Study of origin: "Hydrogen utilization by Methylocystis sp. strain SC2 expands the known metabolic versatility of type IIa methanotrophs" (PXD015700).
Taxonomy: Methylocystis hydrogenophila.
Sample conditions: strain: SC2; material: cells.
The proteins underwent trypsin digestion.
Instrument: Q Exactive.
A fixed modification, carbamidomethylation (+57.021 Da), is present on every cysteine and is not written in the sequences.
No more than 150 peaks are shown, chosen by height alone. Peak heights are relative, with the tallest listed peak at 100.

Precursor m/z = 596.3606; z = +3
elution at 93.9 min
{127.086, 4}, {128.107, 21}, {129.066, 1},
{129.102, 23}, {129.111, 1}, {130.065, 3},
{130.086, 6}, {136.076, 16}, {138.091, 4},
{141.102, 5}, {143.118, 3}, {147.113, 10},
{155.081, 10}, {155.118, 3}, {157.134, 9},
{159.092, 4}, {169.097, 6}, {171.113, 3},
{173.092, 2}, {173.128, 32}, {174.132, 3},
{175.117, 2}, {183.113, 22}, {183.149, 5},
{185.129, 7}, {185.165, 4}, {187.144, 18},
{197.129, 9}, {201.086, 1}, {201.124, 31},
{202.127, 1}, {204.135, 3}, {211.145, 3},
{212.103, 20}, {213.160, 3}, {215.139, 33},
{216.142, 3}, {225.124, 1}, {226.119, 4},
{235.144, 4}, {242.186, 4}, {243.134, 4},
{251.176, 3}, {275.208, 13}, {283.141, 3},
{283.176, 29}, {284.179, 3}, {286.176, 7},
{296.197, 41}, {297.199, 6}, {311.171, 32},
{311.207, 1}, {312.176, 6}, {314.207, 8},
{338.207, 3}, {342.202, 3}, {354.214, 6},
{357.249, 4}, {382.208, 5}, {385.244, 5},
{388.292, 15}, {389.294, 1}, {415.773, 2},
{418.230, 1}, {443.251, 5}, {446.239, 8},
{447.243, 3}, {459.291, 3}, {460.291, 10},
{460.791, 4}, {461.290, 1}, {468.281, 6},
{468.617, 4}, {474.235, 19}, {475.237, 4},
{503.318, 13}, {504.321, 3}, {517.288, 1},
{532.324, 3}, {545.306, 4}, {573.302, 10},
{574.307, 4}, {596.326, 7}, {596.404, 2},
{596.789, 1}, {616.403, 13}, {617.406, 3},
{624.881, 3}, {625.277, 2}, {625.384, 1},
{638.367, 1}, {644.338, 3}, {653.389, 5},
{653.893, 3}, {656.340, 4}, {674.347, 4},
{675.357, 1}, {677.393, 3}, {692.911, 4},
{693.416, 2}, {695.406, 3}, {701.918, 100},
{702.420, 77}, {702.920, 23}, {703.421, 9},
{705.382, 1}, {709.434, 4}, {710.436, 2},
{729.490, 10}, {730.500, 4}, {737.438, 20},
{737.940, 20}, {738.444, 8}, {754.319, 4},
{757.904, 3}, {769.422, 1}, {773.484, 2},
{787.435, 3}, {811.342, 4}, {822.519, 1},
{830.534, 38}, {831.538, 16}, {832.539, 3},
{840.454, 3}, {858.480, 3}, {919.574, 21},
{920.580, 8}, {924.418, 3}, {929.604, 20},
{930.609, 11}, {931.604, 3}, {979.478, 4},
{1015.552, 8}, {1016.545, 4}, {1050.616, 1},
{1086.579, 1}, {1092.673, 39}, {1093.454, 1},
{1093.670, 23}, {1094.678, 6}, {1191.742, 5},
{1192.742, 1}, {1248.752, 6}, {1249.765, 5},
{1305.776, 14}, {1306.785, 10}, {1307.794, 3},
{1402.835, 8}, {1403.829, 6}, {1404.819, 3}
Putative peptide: VTLAPGGVYVTLLDIKK - almost certain, 99%
PTMs: none
Elemental formula: C84H143N19O23
Error: -0.3 ppm
Cleavages seen: 15 of 16
From protein: Copper chaperone PCu(A)C (F7D13_15355, A0ABX6EN09)
Precursor neutral mass: 1786.060 Da
Residues the ladder does not order: V1-T2
Identified fragments:
127.09: PG-CO internal
129.10: y1-H2O
130.09: y1-NH3
136.08: immonium Y
141.10: AP-CO internal
147.11: y1
155.08: PG internal
157.13: LA-CO internal
169.10: AP internal
173.13: a2
174.13: a2 13C
183.11: b2-H2O
185.13: LA internal
187.14: TL-CO internal
197.13: TL-H2O internal
201.12: b2
202.13: b2 13C
212.10: PGG internal
215.14: TL internal
216.14: TL internal 13C
226.12: APG internal
242.19: IK internal
275.21: y2
283.14: APGG internal
286.18: TLA internal
296.20: b3-H2O
297.20: b3-H2O 13C
311.17: PGGV internal
312.18: PGGV internal 13C
314.21: b3
342.20: LLD internal
357.25: a4
385.24: b4
388.29: y3
389.29: y3 13C
415.77: y7^2+
443.25: TLLD internal
474.24: PGGVY internal
475.24: PGGVY internal 13C
503.32: y4
504.32: y4 13C
573.30: PGGVYV internal
574.31: PGGVYV internal 13C
616.40: y5
617.41: y5 13C
624.88: y11^2+
625.38: y11^2+ 13C
653.39: y12^2+
653.89: y12^2+ 13C
677.39: b8-H2O
692.91: y13-H2O^2+
693.42: y13-H2O^2+ 13C
695.41: b8
701.92: y13^2+
702.42: y13^2+ 13C
702.92: y13^2+ 13C2
703.42: y13^2+ 13C3
729.49: y6
730.50: y6 13C
737.44: y14^2+
737.94: y14^2+ 13C
738.44: y14^2+ 13C2
830.53: y7
831.54: y7 13C
832.54: y7 13C2
840.45: b9-H2O
858.48: b9
929.60: y8
930.61: y8 13C
931.60: y8 13C2
1092.67: y9
1093.67: y9 13C
1094.68: y9 13C2
1191.74: y10
1192.74: y10 13C
1248.75: y11
1249.77: y11 13C
1305.78: y12
1306.79: y12 13C
1307.79: y12 13C2
1402.84: y13
1403.83: y13 13C